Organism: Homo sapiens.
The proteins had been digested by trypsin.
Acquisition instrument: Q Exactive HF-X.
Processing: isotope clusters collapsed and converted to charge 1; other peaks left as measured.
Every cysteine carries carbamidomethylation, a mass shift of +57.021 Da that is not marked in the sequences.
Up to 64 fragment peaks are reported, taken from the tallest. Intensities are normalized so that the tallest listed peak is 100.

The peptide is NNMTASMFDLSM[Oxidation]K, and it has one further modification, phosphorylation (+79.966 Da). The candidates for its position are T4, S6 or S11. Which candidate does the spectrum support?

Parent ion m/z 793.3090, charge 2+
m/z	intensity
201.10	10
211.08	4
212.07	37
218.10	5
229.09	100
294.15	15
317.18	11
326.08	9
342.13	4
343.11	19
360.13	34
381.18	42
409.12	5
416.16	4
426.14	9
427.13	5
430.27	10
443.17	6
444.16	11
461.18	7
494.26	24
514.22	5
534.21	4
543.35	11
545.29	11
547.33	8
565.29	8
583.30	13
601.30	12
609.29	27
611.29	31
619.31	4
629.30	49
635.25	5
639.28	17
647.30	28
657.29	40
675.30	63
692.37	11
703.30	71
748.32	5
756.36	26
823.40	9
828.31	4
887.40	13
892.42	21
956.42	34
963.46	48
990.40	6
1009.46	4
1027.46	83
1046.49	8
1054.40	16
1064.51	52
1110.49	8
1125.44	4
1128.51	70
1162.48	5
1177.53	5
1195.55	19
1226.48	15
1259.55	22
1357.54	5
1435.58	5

The residue carrying it is S6: NNMTAS[Phospho]MFDLSM[Oxidation]K. ion(s): b4 at 461.18, y8 at 1054.40 and y9 at 1125.44 | fits: S6 | does not fit: T4. The site that agrees with y3 at 381.18, y5 at 609.29 and y6 at 756.36 is S6 and not S11.

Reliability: confident, 99%
Annotation: 229.09 -> b2 | 1027.46 -> y9-98 | 1128.51 -> y10-98 | 381.18 -> y3 | 212.07 -> b2-17 | 360.13 -> b3 | 956.42 -> y8-98 | 609.29 -> y5 | 756.36 -> y6 | 494.26 -> y4 | 1259.55 -> y11-98 | 343.11 -> b3-17 | 1054.40 -> y8 | 1226.48 -> y10 | 294.15 -> y2 | 887.40 -> y7 | 444.16 -> b4-17 | 317.18 -> y3-64 | 430.27 -> y4-64 | 201.10 -> a2 | 823.40 -> y7-64 | 461.18 -> b4 | 990.40 -> y8-64 | 443.17 -> b4-18 | 1162.48 -> y10-64 | 1357.54 -> y11 | 342.13 -> b3-18 | 211.08 -> b2-18 | 1125.44 -> y9